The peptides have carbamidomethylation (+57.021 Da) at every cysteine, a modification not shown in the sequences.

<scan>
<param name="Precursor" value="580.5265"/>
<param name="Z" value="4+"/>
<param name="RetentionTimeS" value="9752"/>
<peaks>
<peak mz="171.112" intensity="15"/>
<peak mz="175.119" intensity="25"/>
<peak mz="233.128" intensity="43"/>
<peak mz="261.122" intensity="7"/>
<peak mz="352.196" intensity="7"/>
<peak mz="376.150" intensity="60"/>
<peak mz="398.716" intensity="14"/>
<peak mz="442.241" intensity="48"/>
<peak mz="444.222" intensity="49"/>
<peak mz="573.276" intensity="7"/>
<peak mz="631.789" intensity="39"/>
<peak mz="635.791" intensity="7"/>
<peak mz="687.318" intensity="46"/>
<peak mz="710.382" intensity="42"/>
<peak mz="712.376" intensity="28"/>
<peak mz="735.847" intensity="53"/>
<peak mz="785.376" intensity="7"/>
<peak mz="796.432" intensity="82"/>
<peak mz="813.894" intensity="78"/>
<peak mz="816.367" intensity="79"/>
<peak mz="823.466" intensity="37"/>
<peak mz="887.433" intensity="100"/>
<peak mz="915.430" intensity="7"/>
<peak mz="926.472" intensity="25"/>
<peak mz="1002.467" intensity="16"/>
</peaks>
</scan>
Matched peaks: y1 = 175.119 | y7 = 887.433 | y7 2+ = 444.222 | y8 = 1002.467 | y10 2+ = 631.789 | b3 = 352.196 | b6 = 712.376 | b8 = 926.472 | internal-PYD = 376.150
Suggested sequence: ITHVFNVDMPYDPESYVHR
Confidence: good
Lower-ranked matches: none
Mods: none
Formula: C105H151N27O31S
Precursor mass error: -0.9 ppm
Cleavages seen: 7 of 18
Protein's organism: Pseudomonas putida
Measured neutral mass: 2318.077 Da

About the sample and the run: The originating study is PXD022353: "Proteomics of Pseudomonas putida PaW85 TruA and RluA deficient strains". The analysed material came from Pseudomonas putida KT2440. Conditions of this sample: strain: PaW85 (KT2440 isogenic); material: whole cells; genotype: rluA deletion; medium: M9 glucose + casamino acids; time: mid-log phase. The peptides result from digestion with trypsin. The peptides were measured on LTQ Orbitrap XL.